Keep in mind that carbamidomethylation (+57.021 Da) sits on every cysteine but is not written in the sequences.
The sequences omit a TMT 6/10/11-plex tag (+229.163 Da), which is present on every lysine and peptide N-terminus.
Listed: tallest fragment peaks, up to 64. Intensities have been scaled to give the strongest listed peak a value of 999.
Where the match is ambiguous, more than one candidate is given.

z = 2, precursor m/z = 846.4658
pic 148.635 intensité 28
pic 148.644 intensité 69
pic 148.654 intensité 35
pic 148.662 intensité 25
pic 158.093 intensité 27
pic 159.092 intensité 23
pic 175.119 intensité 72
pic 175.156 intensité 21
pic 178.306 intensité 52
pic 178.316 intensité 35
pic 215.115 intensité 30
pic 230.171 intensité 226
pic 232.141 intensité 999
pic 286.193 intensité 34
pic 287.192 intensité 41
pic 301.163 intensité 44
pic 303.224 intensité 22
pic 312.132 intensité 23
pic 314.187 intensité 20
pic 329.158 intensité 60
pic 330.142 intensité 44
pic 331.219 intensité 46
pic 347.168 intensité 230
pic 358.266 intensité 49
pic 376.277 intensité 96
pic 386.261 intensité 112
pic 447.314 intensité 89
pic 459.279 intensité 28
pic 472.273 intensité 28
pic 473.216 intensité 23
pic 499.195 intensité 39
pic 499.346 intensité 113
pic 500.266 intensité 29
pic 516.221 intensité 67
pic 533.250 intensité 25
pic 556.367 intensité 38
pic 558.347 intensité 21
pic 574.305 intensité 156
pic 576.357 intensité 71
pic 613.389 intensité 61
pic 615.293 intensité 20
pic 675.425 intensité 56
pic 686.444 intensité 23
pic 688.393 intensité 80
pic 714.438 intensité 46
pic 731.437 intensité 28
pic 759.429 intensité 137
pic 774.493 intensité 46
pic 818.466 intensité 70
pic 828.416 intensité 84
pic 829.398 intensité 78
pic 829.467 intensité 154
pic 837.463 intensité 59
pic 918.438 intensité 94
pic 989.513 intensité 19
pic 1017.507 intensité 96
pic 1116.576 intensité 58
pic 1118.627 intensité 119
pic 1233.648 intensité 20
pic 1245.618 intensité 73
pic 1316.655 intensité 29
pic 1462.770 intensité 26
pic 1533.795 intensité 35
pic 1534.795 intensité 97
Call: TQDGGTEVVEAK, 99%
Chemical formula: C66[13C]8H124N16[15N]2O26 | Mass error: +1.6 ppm | Matched intensity: 31% | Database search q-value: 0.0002 | Observed mass: 1690.917 Da | Residues whose order the peaks leave open: G4-E7
Explained peaks: 376.277 is y1, 447.314 is y2, 576.357 is y3, 675.425 is y4, 774.493 is y5, 1118.627 is y9, 1233.648 is y10, 331.219 is b1, 459.279 is b2, 574.305 is b3, 918.438 is b7, 1017.507 is b8, 1116.576 is b9, 1245.618 is b10, 1316.655 is b11, 358.266 is y1-H2O, 558.347 is y3-H2O, 303.224 is a1, 989.513 is a8, 837.463 is precursor-H2O++, 230.171 is tag ion

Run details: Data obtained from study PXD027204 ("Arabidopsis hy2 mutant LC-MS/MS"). Taxon: Arabidopsis thaliana. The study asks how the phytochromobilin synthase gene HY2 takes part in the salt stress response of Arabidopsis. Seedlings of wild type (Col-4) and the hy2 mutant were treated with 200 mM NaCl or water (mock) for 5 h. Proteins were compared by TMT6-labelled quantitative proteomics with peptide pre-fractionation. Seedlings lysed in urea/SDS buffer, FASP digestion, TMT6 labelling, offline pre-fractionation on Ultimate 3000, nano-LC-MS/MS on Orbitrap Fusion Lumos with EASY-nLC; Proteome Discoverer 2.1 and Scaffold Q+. The digest was prepared with trypsin. Fragment spectra were generated by HCD and measured on Orbitrap Fusion Lumos.